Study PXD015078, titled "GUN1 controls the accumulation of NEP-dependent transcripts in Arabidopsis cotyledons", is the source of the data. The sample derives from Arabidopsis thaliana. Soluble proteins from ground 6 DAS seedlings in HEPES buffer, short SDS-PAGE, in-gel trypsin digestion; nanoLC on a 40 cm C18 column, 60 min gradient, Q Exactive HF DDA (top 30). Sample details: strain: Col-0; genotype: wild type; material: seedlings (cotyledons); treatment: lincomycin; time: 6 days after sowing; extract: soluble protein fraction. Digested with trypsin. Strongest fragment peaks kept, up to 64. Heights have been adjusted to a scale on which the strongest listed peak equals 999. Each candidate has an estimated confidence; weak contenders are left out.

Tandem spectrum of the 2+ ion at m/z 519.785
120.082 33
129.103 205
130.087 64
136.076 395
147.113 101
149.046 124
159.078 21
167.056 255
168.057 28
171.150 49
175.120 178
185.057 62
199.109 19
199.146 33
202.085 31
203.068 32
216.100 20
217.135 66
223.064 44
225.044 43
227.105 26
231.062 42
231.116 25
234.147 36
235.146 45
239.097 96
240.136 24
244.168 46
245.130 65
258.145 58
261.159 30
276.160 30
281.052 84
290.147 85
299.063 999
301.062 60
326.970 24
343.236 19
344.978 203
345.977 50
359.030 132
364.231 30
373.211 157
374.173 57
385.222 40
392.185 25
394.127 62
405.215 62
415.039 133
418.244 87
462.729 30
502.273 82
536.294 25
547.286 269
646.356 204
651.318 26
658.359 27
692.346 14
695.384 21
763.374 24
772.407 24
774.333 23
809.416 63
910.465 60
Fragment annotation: 129.10 (y1-18) | 130.09 (y1-17) | 136.08 (imm Y) | 147.11 (y1) | 199.11 (b2-17) | 234.15 (y2) | 692.35 (b6) | 695.38 (y6) | 910.47 (y8)
Likeliest peptide: KSQAYNLSK
ID confidence: 90%
PTMs: none
Formula: C45H75N13O15
Monoisotopic mass: 1037.5506 Da
Matched intensity: 17%
Neutral mass: 1037.555 Da
Order not shown by the fragments: S2-Q3, A4-N6